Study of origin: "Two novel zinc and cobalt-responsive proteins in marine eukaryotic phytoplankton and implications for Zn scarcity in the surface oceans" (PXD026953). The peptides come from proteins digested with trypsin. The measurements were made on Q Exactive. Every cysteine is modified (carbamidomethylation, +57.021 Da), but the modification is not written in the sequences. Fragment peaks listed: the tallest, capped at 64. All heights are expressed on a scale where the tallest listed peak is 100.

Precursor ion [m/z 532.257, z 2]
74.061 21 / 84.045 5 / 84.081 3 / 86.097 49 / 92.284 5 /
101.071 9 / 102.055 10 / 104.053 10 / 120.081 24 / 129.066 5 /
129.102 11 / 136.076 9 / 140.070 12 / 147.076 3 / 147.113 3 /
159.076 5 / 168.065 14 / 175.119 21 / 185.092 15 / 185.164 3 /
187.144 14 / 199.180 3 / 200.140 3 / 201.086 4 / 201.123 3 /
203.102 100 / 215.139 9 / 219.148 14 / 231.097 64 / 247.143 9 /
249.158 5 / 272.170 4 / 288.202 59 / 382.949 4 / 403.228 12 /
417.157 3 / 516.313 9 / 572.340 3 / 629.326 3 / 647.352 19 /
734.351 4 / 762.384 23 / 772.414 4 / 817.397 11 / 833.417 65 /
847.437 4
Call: TEADMIDLR
Estimated confidence: confident
Alternative assignments: none
Calculated monoisotopic mass: 1062.5016 Da | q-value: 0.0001
Peak annotations:
a2: 203.102
y7: 833.417
b2: 231.097
y2: 288.202
Imm-L/I: 86.097
y6: 762.384
a1: 74.061
y1: 175.119
y5: 647.352
y3: 403.228
Imm-E: 102.055
Imm-M: 104.053
y4: 516.313
Imm-E-H2O: 84.045
internal-EA: 201.086
b4: 417.157